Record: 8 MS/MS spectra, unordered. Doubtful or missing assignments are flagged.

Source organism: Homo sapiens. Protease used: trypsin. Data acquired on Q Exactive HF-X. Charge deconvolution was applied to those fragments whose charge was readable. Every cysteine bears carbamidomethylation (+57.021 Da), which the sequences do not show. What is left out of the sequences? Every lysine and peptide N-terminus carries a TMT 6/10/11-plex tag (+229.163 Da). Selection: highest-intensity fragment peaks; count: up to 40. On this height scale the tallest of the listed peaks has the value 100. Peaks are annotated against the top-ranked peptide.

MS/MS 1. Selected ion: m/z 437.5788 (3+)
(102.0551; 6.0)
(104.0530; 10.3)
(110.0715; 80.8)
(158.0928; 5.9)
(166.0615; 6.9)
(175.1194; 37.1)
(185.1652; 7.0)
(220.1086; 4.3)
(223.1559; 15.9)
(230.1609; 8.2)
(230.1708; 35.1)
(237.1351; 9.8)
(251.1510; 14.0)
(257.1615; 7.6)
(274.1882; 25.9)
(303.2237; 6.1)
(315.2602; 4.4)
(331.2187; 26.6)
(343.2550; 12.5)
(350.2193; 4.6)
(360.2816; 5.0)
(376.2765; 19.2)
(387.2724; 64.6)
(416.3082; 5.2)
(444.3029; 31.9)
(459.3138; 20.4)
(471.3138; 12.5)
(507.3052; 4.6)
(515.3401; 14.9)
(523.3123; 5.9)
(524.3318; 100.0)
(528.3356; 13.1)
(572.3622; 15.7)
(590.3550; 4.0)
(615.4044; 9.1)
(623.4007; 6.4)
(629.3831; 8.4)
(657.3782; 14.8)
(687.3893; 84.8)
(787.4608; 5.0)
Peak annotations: 102.0551 = immonium E, 104.0530 = immonium M, 230.1708 = cleaved tag, 315.2602 = a1, 343.2550 = b1, 376.2765 = y1, 459.3138 = y2-CH4SO, 471.3138 = b2, 523.3123 = y2, 528.3356 = b3, 590.3550 = y3-CH4SO, 629.3831 = a4, 657.3782 = b4
Leading candidate: LQGEMM(ox)K [85%] or something else [15%]
Elemental formula: C50[13C]8H101N11[15N]2O16S2; Cleavages seen: 6 of 6; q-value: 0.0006; Order taken from the database: none

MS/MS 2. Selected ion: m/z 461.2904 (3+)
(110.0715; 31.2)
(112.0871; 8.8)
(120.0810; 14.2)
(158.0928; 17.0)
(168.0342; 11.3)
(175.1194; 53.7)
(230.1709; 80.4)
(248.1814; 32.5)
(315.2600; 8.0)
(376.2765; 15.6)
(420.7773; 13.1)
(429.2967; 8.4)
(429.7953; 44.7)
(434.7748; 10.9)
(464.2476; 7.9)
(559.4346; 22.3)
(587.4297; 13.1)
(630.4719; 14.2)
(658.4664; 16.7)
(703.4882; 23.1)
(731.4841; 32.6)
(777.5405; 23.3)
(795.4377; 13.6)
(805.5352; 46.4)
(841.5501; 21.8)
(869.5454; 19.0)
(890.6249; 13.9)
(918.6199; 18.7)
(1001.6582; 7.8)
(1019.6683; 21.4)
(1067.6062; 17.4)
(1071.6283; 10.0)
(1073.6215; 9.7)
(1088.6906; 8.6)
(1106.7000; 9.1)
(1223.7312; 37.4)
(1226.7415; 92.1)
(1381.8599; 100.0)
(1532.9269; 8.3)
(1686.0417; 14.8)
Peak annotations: 112.0871 = immonium R-NH3, 120.0810 = immonium F, 158.0928 = y1-NH3, 175.1194 = y1, 230.1709 = cleaved tag, 464.2476 = y4, 559.4346 = a1, 587.4297 = b1, 630.4719 = a2, 658.4664 = b2, 777.5405 = a3, 795.4377 = y7, 805.5352 = b3, 890.6249 = a4, 918.6199 = b4, 1001.6582 = b5-H2O, 1019.6683 = b5, 1088.6906 = b6-H2O, 1106.7000 = b6, 1381.8599 = prec
Leading candidate: KAFITSTR [99%]
Elemental formula: C57[13C]8H110N14[15N]2O16; Cleavages seen: 7 of 7; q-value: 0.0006; Order taken from the database: none

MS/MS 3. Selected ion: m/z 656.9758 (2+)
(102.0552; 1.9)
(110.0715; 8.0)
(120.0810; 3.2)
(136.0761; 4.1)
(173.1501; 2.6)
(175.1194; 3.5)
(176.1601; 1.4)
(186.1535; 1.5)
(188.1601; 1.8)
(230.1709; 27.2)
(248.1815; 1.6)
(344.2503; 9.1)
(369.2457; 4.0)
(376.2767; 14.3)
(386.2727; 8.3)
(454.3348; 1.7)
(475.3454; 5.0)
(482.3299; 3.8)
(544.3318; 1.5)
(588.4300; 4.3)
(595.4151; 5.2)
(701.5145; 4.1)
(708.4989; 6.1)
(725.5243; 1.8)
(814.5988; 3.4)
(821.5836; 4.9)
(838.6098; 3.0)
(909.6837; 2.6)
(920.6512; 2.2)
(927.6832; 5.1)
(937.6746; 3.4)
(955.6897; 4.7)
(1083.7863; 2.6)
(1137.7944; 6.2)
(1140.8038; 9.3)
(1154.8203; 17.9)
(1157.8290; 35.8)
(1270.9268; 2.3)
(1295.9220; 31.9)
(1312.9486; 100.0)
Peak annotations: 230.1709 = cleaved tag, 376.2767 = y1, 386.2727 = b1, 475.3454 = y2, 482.3299 = b2-NH3, 588.4300 = y3, 595.4151 = b3-NH3, 701.5145 = y4, 708.4989 = b4-NH3, 725.5243 = b4, 814.5988 = y5, 821.5836 = b5-NH3, 838.6098 = b5, 909.6837 = a6, 920.6512 = b6-NH3, 927.6832 = y6, 937.6746 = b6, 1312.9486 = prec
Leading candidate: RIILLVK [99%]
Elemental formula: C57[13C]8H119N13[15N]2O12; Cleavages seen: 6 of 6; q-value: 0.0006; Order taken from the database: none

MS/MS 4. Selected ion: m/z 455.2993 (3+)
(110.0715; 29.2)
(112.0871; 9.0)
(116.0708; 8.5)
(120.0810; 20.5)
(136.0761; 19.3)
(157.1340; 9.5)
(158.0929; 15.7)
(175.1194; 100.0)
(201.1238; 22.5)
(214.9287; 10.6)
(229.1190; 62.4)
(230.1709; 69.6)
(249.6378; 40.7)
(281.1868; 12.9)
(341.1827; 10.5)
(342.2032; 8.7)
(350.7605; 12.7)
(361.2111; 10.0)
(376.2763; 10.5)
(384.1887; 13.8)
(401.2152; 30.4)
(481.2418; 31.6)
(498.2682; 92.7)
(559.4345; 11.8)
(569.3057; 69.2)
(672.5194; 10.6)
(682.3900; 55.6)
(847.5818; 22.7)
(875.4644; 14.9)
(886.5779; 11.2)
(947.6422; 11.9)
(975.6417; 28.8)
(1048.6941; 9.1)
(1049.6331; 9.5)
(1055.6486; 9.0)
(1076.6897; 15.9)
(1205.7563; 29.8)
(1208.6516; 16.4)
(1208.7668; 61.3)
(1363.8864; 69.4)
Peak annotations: 112.0871 = immonium R-NH3, 120.0810 = immonium F, 158.0929 = y1-NH3, 175.1194 = y1, 230.1709 = cleaved tag, 350.7605 = b2^2+, 559.4345 = a1, 672.5194 = a2, 847.5818 = b3, 947.6422 = a4, 975.6417 = b4, 1048.6941 = a5, 1076.6897 = b5, 1363.8864 = prec
Leading candidate: KLFQTLR [98%]
Elemental formula: C58[13C]8H112N14[15N]2O14; Cleavages seen: 5 of 6; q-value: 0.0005; Order taken from the database: K1-L2

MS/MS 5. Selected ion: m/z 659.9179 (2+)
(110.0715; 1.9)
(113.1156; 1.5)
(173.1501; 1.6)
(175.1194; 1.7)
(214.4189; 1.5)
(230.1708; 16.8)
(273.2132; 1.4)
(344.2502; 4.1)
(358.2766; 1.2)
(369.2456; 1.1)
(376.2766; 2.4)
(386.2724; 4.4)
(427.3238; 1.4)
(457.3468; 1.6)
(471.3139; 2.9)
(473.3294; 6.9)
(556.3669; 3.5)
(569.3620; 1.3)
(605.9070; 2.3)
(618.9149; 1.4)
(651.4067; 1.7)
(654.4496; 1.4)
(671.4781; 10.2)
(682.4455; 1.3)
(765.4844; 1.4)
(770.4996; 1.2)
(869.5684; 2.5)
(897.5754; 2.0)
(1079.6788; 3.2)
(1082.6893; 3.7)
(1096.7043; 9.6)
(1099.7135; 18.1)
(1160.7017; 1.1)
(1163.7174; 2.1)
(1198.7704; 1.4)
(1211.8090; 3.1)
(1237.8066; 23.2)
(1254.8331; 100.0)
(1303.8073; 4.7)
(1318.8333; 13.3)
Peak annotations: 230.1708 = cleaved tag, 358.2766 = a1, 376.2766 = y1, 386.2724 = b1, 457.3468 = a2, 473.3294 = y2, 556.3669 = y3-CH4SO, 569.3620 = b3-NH3, 651.4067 = prec-NH3^2+, 682.4455 = b4-NH3, 770.4996 = y5-CH4SO, 869.5684 = y6-CH4SO, 1318.8333 = prec
Leading candidate: RVTIM(ox)PK [90%]
Elemental formula: C53[13C]8H109N13[15N]2O14S; Cleavages seen: 3 of 6; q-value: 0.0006; Order taken from the database: V2-M5

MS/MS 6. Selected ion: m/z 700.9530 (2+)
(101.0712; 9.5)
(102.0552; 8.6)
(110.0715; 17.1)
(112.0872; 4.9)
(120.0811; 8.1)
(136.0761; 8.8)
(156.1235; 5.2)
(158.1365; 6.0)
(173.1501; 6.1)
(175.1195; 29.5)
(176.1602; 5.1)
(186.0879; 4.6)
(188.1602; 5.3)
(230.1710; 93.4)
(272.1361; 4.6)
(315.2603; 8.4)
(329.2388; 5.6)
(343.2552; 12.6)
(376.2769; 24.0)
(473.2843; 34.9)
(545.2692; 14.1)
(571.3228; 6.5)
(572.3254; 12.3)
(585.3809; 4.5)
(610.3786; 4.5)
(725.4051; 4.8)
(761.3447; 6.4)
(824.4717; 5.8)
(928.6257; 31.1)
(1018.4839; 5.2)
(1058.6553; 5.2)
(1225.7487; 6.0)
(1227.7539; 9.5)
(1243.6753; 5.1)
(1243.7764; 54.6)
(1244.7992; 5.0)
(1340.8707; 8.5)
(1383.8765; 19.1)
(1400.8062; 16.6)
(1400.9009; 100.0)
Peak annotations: 112.0872 = immonium R-NH3, 175.1195 = y1, 230.1710 = cleaved tag, 272.1361 = y2-NH3, 315.2603 = a1, 343.2552 = b1, 473.2843 = y4, 928.6257 = b4, 1058.6553 = y7, 1400.9009 = prec
Leading candidate: ILKDIANR [75%] or LKIDLANR [10%]
More than one peptide fits the precursor and some of the fragments.

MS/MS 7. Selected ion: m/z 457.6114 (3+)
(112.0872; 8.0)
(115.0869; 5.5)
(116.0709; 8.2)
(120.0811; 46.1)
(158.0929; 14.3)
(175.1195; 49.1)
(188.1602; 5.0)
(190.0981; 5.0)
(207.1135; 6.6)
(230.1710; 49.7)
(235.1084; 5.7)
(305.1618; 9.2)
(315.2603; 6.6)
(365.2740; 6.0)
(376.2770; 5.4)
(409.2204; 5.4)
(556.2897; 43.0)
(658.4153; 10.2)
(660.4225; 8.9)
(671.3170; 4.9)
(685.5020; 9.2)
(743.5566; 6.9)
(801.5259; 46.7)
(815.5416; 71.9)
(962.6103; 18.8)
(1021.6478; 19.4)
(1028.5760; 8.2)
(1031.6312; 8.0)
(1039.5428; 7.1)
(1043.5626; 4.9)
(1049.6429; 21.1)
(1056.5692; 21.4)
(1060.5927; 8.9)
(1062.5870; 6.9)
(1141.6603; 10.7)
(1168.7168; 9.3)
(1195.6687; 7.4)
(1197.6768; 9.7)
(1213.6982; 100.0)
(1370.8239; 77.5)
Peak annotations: 112.0872 = immonium R-NH3, 120.0811 = immonium F, 158.0929 = y1-NH3, 175.1195 = y1, 230.1710 = cleaved tag, 305.1618 = y2-NH3, 315.2603 = a1, 409.2204 = y3, 556.2897 = y4, 671.3170 = y5, 815.5416 = b3, 962.6103 = b4, 1021.6478 = a5, 1028.5760 = y6, 1031.6312 = b5-H2O, 1049.6429 = b5, 1370.8239 = prec
Leading candidate: LKDFSFR [99%]
Elemental formula: C59[13C]8H105N13[15N]2O15; Cleavages seen: 6 of 6; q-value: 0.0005; Order taken from the database: none

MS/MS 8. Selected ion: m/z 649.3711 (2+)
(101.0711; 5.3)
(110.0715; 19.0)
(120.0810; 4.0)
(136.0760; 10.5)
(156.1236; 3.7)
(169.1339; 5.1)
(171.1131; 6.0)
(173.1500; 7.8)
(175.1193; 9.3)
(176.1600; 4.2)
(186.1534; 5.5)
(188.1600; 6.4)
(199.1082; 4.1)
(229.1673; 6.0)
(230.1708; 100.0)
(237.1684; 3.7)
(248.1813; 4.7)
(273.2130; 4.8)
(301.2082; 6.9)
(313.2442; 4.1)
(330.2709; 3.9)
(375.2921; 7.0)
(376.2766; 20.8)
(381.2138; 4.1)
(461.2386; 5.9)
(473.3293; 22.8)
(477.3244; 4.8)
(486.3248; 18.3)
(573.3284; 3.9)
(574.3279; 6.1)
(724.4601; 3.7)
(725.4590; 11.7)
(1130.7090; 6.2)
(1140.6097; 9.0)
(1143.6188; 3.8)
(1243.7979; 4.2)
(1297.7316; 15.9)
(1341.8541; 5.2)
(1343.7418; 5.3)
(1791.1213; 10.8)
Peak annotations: 120.0810 = immonium F, 230.1708 = cleaved tag, 273.2130 = a1, 301.2082 = b1, 376.2766 = y1, 461.2386 = b2, 574.3279 = b3, 1297.7316 = prec
Leading candidate: ACISFNK [90%]
Elemental formula: C52[13C]8H98N12[15N]2O15S; Cleavages seen: 4 of 6; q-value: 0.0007; Order taken from the database: S4-N6